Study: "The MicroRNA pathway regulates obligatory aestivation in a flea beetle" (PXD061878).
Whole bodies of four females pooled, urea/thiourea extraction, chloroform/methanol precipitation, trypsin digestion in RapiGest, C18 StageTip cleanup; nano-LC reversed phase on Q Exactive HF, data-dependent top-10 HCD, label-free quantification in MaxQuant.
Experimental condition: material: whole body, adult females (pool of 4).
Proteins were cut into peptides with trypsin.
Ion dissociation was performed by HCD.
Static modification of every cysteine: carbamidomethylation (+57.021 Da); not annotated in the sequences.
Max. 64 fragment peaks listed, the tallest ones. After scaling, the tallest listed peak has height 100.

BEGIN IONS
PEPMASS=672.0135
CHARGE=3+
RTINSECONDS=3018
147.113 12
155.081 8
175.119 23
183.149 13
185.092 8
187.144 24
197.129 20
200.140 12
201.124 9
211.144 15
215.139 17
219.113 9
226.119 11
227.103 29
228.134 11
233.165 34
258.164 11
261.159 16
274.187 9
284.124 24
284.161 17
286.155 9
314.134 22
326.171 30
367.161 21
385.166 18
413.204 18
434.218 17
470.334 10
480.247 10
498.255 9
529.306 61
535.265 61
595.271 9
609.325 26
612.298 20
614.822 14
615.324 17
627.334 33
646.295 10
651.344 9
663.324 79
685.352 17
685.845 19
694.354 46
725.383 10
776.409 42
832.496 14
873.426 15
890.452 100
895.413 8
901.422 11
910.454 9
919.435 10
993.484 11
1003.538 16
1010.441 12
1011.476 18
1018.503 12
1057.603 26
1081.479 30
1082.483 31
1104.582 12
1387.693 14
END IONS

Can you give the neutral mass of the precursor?
2013.019 Da, which is the difference m/z − 1.00728 multiplied by 3.

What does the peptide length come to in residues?
The peptide is 18 residues long.

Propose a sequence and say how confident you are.
LTSPEVPGETINLQTCVR 99%

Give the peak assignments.
890.452 y7 | 663.324 y5 | 535.265 y4 | 694.354 y12++ | 776.409 y6 | 627.334 b6 | 326.171 int. PEV | 227.103 int. PE | 609.325 b6-H2O | 187.144 a2 | 284.124 int. PGE | 175.119 y1 | 314.134 int. SPE | 612.298 int. PGETIN | 197.129 b2-H2O | 685.845 y12-NH3++ | 413.204 int. SPEV | 215.139 b2 | 434.218 y3 | 284.161 b3-H2O | 685.352 y12-H2O++ | 1003.538 y8 | 873.426 y7-NH3 | 1387.693 y12 | 200.140 int. IN-CO | 1104.582 y9 | 228.134 int. IN | 993.484 b10-H2O | 646.295 y5-NH3 | 480.247 int. PEVPG | 910.454 b9 | 498.255 int. PGETI | 274.187 y2 | 155.081 int. PG | 185.092 int. SP

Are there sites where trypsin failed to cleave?
No site was missed.

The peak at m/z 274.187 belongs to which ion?
The peak at m/z 274.187 comes from y2, that is, the last 2 residues (VR), charge 1+.

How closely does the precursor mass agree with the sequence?
Theory gives m/z 672.0140; the error is then -0.7 ppm.